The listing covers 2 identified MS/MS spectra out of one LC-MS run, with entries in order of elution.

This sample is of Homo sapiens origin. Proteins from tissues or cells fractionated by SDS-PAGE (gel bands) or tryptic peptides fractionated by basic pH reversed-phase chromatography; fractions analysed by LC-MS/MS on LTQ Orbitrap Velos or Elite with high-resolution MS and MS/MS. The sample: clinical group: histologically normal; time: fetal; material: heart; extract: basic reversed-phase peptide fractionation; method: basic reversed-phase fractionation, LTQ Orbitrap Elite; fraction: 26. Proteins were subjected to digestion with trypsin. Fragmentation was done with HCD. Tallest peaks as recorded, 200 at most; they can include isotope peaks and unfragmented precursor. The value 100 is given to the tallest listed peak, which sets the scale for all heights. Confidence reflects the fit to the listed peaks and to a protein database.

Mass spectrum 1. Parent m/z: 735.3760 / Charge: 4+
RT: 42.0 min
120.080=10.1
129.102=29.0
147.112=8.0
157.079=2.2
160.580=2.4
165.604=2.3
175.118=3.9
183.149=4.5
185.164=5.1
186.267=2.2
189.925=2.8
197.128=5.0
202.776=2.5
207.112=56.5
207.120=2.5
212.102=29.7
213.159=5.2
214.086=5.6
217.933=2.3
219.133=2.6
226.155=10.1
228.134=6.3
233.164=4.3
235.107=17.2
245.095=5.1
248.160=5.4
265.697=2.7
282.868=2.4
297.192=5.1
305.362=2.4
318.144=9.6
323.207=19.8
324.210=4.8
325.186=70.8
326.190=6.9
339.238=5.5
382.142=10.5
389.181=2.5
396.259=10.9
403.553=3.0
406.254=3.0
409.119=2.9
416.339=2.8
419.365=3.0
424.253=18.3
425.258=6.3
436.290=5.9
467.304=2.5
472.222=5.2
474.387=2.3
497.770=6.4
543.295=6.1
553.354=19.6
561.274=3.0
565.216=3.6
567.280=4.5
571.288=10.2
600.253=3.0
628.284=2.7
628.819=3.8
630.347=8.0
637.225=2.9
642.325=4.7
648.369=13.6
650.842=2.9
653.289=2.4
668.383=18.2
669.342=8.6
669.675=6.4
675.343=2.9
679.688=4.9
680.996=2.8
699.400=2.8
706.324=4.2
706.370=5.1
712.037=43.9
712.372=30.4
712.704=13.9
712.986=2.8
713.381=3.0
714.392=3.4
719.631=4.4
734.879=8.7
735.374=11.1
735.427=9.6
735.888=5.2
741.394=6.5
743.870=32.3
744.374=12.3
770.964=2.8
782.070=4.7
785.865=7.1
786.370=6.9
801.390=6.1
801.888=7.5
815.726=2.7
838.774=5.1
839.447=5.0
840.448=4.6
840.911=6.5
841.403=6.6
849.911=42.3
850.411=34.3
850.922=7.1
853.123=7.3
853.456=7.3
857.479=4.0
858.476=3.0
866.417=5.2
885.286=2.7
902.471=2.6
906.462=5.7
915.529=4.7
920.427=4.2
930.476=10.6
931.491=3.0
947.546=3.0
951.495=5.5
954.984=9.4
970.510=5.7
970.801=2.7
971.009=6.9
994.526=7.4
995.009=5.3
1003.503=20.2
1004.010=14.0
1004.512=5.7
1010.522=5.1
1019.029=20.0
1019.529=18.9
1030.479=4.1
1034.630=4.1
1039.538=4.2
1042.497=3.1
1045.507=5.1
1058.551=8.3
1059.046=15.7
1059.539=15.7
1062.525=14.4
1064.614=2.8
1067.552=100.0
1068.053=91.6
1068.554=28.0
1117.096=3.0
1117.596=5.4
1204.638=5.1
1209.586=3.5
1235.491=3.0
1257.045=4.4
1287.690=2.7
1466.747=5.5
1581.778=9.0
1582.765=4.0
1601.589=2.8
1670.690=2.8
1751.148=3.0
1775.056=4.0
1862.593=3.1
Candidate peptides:
* SFM[+15.9949]PNLVPPKIPDGERVDFDDIHRK [secure]
Precursor neutral mass: 2937.475 Da
Fragment assignments: 147.112 is y1+ +K | 553.354 is y4+ +IHR | 668.383 is y5+ +D | 930.476 is y7+ +FD | 1045.507 is y8+ +D | 650.842 is y10++ +RV | 743.870 is y12++ +GE | 801.390 is y13++ +D | 849.911 is y14++ +P | 906.462 is y15++ +I | 970.510 is y16++ +K | 1019.029 is y17++ +P | 679.688 is y17+++ | 1067.552 is y18++ +P | 712.037 is y18+++ | 1117.096 is y19++ +V | 853.123 is y22+++ +PNL | 235.107 is b2+ +SF | 382.142 is b3+ +M[+15.9949] | 706.324 is b6+ +PNL | 129.102 is y1-H2O+ | 642.325 is y10-NH3++ | 840.911 is y14-H2O++ | 1010.522 is y17-NH3++ | 1058.551 is y18-H2O++ | 1059.046 is y18-NH3++ | 318.144 is b3-CH4SO+ | 741.394 is b7-CH4SO+ | 207.112 is a2+ | 735.374 is prec++++ | 185.164 is int(LV-CO) | 197.128 is int(VP) | 212.102 is int(PN) | 213.159 is int(LV) | 226.155 is int(PK) | 228.134 is int(NL) | 245.095 is int(M[+15.9949]P) | 323.207 is int(PPK) | 325.186 is int(PNL) | 339.238 is int(PKI) | 424.253 is int(PNLV) | 436.290 is int(PPKI) | 472.222 is int(M[+15.9949]PNL) | 648.369 is int(PPKIPD) | 120.080 is imm F | 324.210 is int(PPK) 13C | 326.190 is int(PNL) 13C | 425.258 is int(PNLV) 13C | 712.372 is y18+++ 13C | 712.704 is y18+++ 13C2 | 744.374 is y12++ 13C | 801.888 is y13++ 13C | 850.411 is y14++ 13C | 853.456 is y22+++ 13C | 971.009 is y16++ 13C | 1019.529 is y17++ 13C | 1059.539 is y18-NH3++ 13C | 1068.053 is y18++ 13C | 1068.554 is y18++ 13C2 | 1117.596 is y19++ 13C

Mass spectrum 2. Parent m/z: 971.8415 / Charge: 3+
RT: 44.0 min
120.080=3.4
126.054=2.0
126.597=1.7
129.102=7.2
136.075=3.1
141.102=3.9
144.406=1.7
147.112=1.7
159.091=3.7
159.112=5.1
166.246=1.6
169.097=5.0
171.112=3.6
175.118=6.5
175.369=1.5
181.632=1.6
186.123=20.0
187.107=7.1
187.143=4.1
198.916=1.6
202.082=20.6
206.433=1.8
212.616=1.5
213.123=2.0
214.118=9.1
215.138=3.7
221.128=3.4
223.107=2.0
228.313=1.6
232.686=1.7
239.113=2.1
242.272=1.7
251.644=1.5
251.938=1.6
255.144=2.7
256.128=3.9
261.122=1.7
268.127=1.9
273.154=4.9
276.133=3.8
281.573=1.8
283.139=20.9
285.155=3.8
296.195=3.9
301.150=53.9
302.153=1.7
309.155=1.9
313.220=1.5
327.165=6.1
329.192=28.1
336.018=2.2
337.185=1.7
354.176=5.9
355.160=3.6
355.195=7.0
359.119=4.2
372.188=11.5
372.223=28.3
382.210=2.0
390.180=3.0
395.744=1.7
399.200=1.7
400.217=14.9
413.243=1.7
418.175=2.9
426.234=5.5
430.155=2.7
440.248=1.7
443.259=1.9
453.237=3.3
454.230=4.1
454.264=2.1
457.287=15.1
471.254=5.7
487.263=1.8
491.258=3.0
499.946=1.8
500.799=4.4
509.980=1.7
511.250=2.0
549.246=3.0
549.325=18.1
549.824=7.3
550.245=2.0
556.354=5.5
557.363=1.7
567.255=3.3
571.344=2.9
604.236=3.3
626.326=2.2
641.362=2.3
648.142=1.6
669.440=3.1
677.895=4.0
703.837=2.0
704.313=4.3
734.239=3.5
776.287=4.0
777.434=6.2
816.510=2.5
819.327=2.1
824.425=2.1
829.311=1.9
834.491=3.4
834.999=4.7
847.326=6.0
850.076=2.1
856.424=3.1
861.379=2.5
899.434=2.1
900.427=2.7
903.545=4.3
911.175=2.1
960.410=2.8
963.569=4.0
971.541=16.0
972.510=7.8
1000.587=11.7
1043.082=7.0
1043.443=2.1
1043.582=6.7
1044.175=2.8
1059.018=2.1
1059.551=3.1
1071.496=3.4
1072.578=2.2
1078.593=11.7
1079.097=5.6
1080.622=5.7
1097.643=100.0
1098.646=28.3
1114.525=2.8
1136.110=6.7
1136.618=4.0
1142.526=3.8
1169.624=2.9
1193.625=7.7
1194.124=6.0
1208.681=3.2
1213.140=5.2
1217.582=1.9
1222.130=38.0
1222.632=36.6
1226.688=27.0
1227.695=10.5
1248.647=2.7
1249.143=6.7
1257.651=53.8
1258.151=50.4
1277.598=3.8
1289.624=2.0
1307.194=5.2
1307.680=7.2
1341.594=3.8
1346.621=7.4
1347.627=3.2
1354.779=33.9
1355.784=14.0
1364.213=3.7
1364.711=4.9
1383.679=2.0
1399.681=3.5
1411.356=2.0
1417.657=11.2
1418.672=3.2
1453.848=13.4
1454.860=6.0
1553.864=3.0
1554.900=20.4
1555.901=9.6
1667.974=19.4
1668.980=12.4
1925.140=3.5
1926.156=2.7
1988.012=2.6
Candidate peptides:
* VSNVAGDDAC[+57.0215]SGILTVKEPPSFLVKPGR [secure]
Precursor neutral mass: 2912.503 Da
Fragment assignments: 175.118 is y1+ +R | 329.192 is y3+ +PG | 457.287 is y4+ +K | 556.354 is y5+ +V | 669.440 is y6+ +L | 816.510 is y7+ +F | 903.545 is y8+ +S | 1000.587 is y9+ +P | 500.799 is y9++ | 1097.643 is y10+ +P | 549.325 is y10++ | 1226.688 is y11+ +E | 1354.779 is y12+ +K | 677.895 is y12++ | 1453.848 is y13+ +V | 1554.900 is y14+ +T | 1667.974 is y15+ +L | 834.491 is y15++ | 1043.082 is y19++ | 1078.593 is y20++ +A | 1136.110 is y21++ +D | 1193.625 is y22++ +D | 1222.130 is y23++ +G | 1257.651 is y24++ +A | 1307.194 is y25++ +V | 1364.213 is y26++ +N | 187.107 is b2+ +VS | 301.150 is b3+ +N | 400.217 is b4+ +V | 471.254 is b5+ +A | 1080.622 is y10-NH3+ | 1208.681 is y11-H2O+ | 1248.647 is y24-H2O++ | 1249.143 is y24-NH3++ | 169.097 is b2-H2O+ | 283.139 is b3-H2O+ | 382.210 is b4-H2O+ | 454.230 is b5-NH3+ | 511.250 is b6-NH3+ | 900.427 is b18-NH3++ | 1114.525 is b22-NH3++ | 159.112 is a2+ | 273.154 is a3+ | 372.223 is a4+ | 443.259 is a5+ | 171.112 is int(VA) | 186.123 is int(NV-CO) | 187.143 is int(LT-CO) | 202.082 is int(SN) | 214.118 is int(NV) | 215.138 is int(LT) | 285.155 is int(NVA) | 337.185 is int(KEP-H2O) | 355.195 is int(KEP) | 359.119 is int(AGDD) | 372.188 is int(SNVA) | 418.175 is int(C[+57.0215]SGI) | 454.264 is int(VKEP) | 641.362 is int(PPSFLV) | 120.080 is imm F | 302.153 is b3+ 13C | 549.824 is y10++ 13C | 834.999 is y15++ 13C | 1043.582 is y19++ 13C | 1079.097 is y20++ 13C | 1098.646 is y10+ 13C | 1136.618 is y21++ 13C | 1194.124 is y22++ 13C | 1222.632 is y23++ 13C | 1227.695 is y11+ 13C | 1258.151 is y24++ 13C | 1355.784 is y12+ 13C | 1364.711 is y26++ 13C | 1454.860 is y13+ 13C | 1555.901 is y14+ 13C | 1668.980 is y15+ 13C